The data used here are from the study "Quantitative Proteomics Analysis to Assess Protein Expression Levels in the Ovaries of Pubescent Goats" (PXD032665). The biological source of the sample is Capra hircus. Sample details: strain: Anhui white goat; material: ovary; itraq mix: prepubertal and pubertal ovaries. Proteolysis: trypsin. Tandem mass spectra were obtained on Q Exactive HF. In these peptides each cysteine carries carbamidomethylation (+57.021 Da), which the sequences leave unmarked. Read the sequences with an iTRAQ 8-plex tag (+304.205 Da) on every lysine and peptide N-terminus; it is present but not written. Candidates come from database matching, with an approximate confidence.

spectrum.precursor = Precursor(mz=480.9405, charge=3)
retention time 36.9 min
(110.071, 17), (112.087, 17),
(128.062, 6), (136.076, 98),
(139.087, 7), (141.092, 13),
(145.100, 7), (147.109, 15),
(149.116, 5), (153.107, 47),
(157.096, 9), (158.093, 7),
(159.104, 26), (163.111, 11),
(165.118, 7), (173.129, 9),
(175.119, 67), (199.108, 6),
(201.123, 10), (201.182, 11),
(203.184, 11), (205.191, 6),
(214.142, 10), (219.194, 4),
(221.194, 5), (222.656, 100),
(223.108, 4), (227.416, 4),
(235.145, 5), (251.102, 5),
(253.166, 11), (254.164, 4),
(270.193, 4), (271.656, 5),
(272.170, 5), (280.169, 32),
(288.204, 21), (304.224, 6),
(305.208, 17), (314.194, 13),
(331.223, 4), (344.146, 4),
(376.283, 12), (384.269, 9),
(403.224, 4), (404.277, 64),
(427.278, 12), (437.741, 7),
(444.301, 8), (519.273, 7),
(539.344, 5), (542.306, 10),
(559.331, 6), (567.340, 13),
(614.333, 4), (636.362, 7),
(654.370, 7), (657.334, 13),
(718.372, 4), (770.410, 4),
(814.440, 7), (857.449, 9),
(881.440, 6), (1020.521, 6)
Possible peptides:
1) VYSLDDIRR, near certain
PTMs: only the fixed ones
Molecular formula: C56[13C]7H105N18[15N]O19
Calculated monoisotopic mass: 1439.8039 Da
Mass error: -3.0 ppm
Explained intensity: 64%
Backbone bonds with an ion: 7 of 8
Precursor neutral mass: 1439.800 Da
Peak annotations: 175.119 y1 +R, 331.223 y2 +R, 444.301 y3 +I, 222.656 y3^2, 559.331 y4 +D, 280.169 y4^2, 437.741 y7^2 +SLD, 519.273 y8^2 +Y, 404.277 b1 +V, 567.340 b2 +Y, 654.370 b3 +S, 158.093 y1-NH3, 314.194 y2-NH3, 427.278 y3-NH3, 214.142 y3-NH3^2, 542.306 y4-NH3, 271.656 y4-NH3^2, 657.334 y5-NH3, 770.410 y6-NH3, 857.449 y7-NH3, 1020.521 y8-NH3, 636.362 b3-H2O, 376.283 a1, 539.344 a2, 173.129 internal-SL-CO, 201.123 internal-SL, 223.108 internal-YS-CO, 251.102 internal-YS, 270.193 internal-IR, 344.146 internal-LDD, 112.087 imm(R-NH3), 136.076 imm(Y)